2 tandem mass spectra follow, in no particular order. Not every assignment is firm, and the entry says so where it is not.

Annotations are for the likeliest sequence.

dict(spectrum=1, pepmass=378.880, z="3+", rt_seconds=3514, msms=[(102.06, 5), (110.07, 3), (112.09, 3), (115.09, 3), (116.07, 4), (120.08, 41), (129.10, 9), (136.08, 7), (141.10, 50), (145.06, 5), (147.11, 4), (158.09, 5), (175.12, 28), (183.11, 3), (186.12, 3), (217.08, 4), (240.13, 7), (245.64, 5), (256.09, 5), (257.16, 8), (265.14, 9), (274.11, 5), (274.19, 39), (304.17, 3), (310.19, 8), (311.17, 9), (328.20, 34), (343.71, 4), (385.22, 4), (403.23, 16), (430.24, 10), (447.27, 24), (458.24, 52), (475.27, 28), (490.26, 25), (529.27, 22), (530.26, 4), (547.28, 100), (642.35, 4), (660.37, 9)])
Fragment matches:
mz,ion
175.12,y(1)+
274.19,y(2)+
403.23,y(3)+
490.26,y(4)+
245.64,y(4)++
547.28,y(5)+
660.37,y(6)+
186.12,b(1)+
257.16,b(2)+
328.20,b(3)+
475.27,b(4)+
158.09,y(1)-NH3+
385.22,y(3)-H2O+
529.27,y(5)-H2O+
265.14,y(5)-H2O++
642.35,y(6)-H2O+
240.13,b(2)-NH3+
120.08,b(2)-H2O++
310.19,b(3)-H2O+
311.17,b(3)-NH3+
458.24,b(4)-NH3+
447.27,a(4)+
145.06,GS internal
217.08,SE internal
256.09,GSE-H2O internal
274.11,GSE internal
102.06,E immonium
112.09,R-NH3 immonium
Best match: [+57.0215]-KAAFLGSEVR [medium]; or K[+57.0215]AAFLGSEVR [very low]
Neutral mass: 1133.618 Da

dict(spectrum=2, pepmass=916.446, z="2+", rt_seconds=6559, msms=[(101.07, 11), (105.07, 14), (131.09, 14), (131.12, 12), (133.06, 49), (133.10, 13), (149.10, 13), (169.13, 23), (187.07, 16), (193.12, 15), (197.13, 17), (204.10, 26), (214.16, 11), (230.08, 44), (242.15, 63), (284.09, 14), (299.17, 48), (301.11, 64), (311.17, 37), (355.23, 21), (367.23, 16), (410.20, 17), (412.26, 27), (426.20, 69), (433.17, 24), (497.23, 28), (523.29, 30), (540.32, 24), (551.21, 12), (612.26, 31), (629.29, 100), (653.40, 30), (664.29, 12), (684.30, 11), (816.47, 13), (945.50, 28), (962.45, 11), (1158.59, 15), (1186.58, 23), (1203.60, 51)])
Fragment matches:
mz,ion
133.06,y(1)+
204.10,y(2)+
433.17,y(4)+
629.29,y(6)+
242.15,b(2)+
355.23,b(3)+
412.26,b(4)+
540.32,b(5)+
653.40,b(6)+
945.50,b(8)+
1203.60,b(11)+
187.07,y(2)-NH3+
301.11,y(3)-H2O+
612.26,y(6)-NH3+
523.29,b(5)-NH3+
1186.58,b(11)-NH3+
214.16,a(2)+
169.13,PV-CO internal
197.13,PV internal
230.08,ND internal
299.17,QLG internal
311.17,NPV internal
426.20,PVND internal
497.23,PVNDA internal
101.07,Q immonium
Best match: LQLGQLYESGNPVNDAN [high]
Chemical formula: C78H122N22O29
Backbone bonds with an ion: 10 of 16
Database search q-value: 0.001
Neutral mass: 1830.877 Da

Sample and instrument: Sample origin: Saccharomyces cerevisiae. Sample conditions: material: mitochondria. Enzyme used for proteolysis: trypsin. These spectra were measured on Orbitrap Exploris 480.